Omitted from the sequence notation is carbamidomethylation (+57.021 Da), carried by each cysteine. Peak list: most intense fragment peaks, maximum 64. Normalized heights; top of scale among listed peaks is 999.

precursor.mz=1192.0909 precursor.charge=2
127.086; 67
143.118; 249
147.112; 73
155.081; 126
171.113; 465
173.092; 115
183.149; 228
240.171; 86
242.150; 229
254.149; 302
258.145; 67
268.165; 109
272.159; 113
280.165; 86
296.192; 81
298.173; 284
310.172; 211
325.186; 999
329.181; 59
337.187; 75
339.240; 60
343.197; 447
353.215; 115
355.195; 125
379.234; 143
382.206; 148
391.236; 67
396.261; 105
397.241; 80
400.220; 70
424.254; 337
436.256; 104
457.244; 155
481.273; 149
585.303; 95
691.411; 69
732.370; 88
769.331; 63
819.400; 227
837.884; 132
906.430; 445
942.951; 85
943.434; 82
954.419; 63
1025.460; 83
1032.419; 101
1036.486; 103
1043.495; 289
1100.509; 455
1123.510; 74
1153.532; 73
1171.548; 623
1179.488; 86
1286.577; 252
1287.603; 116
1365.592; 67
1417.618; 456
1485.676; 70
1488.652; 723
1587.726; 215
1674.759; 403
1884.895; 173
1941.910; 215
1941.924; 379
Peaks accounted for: 147.112 y1, 310.172 y2, 457.244 y3, 585.303 y4, 732.370 y5, 819.400 y6, 906.430 y7, 1043.495 y8, 1100.509 y9, 1171.548 y10, 1286.577 y11, 1417.618 y12, 1488.652 y13, 1587.726 y14, 1674.759 y15, 837.884 y15²⁺, 1884.895 y17, 942.951 y17²⁺, 1941.910 y18, 171.113 b2, 242.150 b3, 343.197 b4, 1153.532 y10-H2O, 325.186 b4-H2O, 424.254 b5-H2O, 481.273 b6-H2O, 691.411 b8-H2O, 143.118 a2, 127.086 int GP-CO, 155.081 int GP, 173.092 int AT, 254.149 int VGP, 258.145 int TVG, 268.165 int GPI, 272.159 int VAT, 280.165 int PIS-H2O, 298.173 int PIS, 329.181 int ATVG, 355.195 int TVGP, 397.241 int PISV
Call: AVATVGPISVAMDAGHSSFQFYK
Chance of being right: 0.99
Chemical formula: C108H163N27O32S
Share of listed intensity explained: 79%
Bond coverage: 20 of 22
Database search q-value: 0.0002
Neutral mass: 2382.167 Da
Order not shown by the fragments: A1-V2, P7-I8

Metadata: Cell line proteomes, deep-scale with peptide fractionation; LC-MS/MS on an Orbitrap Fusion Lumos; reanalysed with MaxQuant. Digestion enzyme: trypsin. Instrument for these spectra: Orbitrap Fusion Lumos.